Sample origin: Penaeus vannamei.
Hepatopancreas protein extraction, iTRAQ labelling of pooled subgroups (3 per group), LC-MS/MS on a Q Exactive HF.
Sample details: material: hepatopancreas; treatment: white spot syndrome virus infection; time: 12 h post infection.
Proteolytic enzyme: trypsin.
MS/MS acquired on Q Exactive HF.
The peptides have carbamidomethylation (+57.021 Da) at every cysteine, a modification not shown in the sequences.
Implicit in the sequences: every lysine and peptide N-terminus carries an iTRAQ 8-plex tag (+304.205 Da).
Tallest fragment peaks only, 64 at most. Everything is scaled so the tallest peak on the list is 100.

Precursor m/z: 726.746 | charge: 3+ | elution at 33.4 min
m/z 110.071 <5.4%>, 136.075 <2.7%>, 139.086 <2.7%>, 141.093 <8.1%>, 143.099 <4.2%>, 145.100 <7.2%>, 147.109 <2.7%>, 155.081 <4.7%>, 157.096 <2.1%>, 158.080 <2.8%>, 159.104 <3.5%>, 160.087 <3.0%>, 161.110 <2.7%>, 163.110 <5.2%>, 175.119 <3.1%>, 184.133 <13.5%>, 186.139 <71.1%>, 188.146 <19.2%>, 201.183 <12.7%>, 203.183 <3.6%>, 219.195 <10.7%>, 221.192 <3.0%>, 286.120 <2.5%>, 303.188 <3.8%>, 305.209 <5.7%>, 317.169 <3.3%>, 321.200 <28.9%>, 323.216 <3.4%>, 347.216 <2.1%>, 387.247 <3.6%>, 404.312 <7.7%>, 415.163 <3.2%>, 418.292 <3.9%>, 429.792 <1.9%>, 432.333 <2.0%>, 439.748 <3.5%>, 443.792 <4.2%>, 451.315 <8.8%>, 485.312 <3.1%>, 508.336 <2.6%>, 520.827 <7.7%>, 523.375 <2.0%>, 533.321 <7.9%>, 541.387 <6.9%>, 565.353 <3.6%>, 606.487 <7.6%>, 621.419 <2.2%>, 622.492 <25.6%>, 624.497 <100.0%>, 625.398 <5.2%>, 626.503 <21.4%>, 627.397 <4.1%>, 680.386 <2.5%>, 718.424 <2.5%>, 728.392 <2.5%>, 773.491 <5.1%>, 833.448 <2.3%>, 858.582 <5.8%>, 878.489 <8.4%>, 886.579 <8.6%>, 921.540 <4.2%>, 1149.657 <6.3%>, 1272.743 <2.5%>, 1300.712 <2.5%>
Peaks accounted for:
| m/z | ion |
|---|---|
| 451.315 | y1 |
| 565.353 | y2 |
| 680.386 | y3 |
| 878.489 | y5 |
| 439.748 | y5++ |
| 773.491 | b5 |
| 387.247 | b5++ |
| 886.579 | b6 |
| 443.792 | b6++ |
| 520.827 | b8++ |
| 1300.712 | b10 |
| 858.582 | a6 |
| 1272.743 | a10 |
Peptide call: RVAAALPGMEPTDNK (90%)
Chemical formula: C80[13C]14H160N26[15N]2O28S; Theoretical neutral mass: 2177.2088 Da; Bond coverage: 7 of 14; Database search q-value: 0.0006; Observed mass: 2177.216 Da; Residues the ladder does not order: R1-A5, P7-G8, M9-E10, P11-T12